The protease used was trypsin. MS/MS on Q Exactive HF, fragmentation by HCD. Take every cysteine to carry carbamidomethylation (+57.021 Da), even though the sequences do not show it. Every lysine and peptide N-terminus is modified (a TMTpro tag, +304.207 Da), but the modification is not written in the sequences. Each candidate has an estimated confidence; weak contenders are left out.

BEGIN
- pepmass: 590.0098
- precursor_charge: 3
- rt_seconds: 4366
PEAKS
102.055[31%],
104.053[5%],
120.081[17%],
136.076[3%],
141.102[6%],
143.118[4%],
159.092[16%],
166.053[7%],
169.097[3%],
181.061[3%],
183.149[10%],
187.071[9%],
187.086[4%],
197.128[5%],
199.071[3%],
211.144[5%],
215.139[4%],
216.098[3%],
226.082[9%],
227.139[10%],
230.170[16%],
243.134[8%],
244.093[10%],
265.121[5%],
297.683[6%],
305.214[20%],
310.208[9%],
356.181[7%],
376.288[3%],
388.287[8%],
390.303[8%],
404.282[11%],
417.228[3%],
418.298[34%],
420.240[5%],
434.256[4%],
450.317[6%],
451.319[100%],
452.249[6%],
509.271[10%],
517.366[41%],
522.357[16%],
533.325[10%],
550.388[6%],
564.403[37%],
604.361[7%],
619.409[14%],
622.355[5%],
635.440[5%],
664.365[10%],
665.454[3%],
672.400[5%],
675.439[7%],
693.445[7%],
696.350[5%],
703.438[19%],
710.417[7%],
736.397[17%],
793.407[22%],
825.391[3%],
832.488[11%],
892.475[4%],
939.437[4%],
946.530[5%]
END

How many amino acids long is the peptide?
Its length is 9 residues.

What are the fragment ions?
- y1 +K, 451.32
- y2 +L, 564.40
- y3 +E, 693.45
- b1 +I, 418.30
- b2 +V, 517.37
- b3 +W, 703.44
- b4 +E, 832.49
- b5 +N, 946.53
- y3-H2O, 675.44
- a1, 390.30
- internal-EL-CO, 215.14
- internal-EN-CO, 216.10
- internal-EN-H2O, 226.08
- internal-EL, 243.13
- internal-EN, 244.09
- imm. E, 102.06
- imm. W, 159.09
- whole tag, 305.21

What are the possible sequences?
IVWENEELK
How sure: secure

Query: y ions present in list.
y1, y2 and y3.

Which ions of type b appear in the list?
b1, b2, b3, b4 and b5.